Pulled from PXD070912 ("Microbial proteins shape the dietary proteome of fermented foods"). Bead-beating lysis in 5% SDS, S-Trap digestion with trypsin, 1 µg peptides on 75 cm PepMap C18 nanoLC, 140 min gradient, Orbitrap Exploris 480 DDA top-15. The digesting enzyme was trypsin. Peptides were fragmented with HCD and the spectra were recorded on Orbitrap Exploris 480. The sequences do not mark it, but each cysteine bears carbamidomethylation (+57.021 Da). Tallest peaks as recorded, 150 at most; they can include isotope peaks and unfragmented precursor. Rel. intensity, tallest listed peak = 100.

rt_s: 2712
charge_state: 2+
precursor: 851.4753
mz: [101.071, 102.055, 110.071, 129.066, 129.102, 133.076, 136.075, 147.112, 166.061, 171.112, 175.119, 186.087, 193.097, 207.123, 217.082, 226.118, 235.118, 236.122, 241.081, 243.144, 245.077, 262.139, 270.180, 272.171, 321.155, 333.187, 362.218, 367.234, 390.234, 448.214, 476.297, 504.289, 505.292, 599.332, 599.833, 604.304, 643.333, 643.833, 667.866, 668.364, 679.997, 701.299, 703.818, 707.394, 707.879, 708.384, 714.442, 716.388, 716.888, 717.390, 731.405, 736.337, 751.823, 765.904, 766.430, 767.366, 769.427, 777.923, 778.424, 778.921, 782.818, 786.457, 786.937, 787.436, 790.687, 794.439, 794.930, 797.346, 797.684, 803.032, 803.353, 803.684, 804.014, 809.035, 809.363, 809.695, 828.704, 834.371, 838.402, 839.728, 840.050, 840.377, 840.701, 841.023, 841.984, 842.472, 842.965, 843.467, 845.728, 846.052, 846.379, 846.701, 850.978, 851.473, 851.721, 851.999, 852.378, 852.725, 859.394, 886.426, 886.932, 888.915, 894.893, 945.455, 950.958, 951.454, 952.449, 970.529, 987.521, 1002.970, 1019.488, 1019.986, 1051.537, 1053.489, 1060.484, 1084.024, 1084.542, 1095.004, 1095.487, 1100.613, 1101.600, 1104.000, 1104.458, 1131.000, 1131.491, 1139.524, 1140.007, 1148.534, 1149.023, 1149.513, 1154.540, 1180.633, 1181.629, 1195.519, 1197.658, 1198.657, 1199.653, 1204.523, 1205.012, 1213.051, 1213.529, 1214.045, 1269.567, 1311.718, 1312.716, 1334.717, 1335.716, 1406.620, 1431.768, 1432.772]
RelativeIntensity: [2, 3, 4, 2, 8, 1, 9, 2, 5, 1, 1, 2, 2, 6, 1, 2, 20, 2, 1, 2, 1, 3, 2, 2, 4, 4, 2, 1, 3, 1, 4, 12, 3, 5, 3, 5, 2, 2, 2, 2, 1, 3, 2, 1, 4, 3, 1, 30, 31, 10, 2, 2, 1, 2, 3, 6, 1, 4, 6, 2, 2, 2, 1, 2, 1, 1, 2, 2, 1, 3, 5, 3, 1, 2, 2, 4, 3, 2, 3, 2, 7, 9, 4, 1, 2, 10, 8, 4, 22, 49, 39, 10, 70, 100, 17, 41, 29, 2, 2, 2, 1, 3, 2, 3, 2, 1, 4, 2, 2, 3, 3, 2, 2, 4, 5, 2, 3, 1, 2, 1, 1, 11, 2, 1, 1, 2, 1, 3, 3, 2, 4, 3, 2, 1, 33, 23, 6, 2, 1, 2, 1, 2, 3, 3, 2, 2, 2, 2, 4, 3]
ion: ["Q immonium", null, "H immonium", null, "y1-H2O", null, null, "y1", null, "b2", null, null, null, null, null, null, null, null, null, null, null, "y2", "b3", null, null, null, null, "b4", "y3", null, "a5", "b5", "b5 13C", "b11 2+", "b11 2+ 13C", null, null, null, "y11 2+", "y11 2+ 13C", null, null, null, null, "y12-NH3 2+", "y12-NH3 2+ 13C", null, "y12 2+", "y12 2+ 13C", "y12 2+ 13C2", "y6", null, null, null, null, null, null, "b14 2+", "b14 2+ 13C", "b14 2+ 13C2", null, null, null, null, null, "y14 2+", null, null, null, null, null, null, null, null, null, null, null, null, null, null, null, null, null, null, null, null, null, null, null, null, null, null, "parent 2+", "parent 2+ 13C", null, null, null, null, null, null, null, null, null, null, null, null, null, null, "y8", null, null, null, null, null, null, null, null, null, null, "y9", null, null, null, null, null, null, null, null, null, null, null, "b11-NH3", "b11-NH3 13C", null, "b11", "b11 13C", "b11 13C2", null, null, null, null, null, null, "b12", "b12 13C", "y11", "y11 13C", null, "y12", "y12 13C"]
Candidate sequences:
- LGVPHPLQQNLNKDK selected as M+1	0.90
Elemental formula: C75H125N23O22 | Bonds covered: 12 of 14 | Observed mass: 1700.936 Da (M+1 peak)